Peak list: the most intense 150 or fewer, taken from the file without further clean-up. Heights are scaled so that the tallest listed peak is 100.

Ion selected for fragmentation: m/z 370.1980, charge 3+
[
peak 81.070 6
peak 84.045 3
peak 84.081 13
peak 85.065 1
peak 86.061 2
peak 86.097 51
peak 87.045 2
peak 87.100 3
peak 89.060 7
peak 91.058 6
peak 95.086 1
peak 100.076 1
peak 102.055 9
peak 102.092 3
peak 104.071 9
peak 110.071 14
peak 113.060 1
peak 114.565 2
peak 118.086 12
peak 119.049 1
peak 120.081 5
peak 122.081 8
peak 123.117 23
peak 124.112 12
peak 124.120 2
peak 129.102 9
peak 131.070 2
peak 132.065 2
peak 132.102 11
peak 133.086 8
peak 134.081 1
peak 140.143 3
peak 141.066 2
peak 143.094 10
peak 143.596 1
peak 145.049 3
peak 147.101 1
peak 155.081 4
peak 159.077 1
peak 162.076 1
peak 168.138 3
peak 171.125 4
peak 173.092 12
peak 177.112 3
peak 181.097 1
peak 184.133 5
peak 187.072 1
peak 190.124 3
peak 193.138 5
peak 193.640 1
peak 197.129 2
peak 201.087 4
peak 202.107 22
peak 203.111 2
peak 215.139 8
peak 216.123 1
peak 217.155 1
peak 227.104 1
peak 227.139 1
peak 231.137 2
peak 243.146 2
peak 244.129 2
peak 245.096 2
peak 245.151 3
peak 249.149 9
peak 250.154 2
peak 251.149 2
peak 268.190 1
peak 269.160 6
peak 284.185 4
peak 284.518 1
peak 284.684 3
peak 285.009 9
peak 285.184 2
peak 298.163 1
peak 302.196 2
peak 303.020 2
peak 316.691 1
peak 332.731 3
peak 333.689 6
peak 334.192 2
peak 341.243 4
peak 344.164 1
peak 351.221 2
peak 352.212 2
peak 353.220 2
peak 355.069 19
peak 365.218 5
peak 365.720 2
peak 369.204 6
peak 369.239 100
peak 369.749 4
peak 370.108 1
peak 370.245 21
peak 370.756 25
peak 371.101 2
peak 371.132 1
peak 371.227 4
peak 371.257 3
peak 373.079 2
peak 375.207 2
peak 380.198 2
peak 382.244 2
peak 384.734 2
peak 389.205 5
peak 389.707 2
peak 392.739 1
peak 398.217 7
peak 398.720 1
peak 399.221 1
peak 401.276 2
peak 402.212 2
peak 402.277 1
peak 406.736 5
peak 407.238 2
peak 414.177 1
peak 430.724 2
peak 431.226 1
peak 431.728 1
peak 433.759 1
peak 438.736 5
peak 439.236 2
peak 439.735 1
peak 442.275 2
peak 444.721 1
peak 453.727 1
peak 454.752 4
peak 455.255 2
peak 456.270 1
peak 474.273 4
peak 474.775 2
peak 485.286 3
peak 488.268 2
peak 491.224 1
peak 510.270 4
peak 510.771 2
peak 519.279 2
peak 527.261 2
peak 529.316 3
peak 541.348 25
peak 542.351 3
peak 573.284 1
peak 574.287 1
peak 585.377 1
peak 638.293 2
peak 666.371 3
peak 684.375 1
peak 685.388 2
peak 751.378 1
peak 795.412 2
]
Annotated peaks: y1+ = 132.102; y2+ = 269.160; y3+ = 382.244; y4+ = 529.316; y5+ = 666.371; y5++ = 333.689; y6+ = 795.412; y7++ = 454.752; y8++ = 519.279; b2+ = 201.087; y2-H2O+ = 251.149; y6-H2O++ = 389.205; y8-H2O++ = 510.270; a2+ = 173.092; int. HFI = 398.217; int. EHF = 414.177; int. IEHF = 527.261; imm(E-H2O) = 84.045; imm(L/I) = 86.097; imm(E) = 102.055; imm(H) = 110.071; imm(F) = 120.081; imm(L/I) iso1 = 87.100; y5++ iso1 = 334.192; y6-H2O++ iso1 = 389.707; int. HFI iso1 = 399.221; y7++ iso1 = 455.255; y8-H2O++ iso1 = 510.771
Suggested sequence: AEIEHFIHI [0.65]; else AEIEHFIHL [0.30]
Observed mass: 1107.572 Da

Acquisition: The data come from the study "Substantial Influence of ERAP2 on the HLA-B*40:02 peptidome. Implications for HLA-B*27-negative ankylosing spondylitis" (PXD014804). Biological source: Homo sapiens. Sample details: strain: HMy2.C1R transfected with HLA-B*40:02; material: B lymphoblastoid cells; extract: HLA class I-bound peptides (W6/32 immunoaffinity, acid elution). No protease was used to prepare these peptides. Measured on Q Exactive (HCD).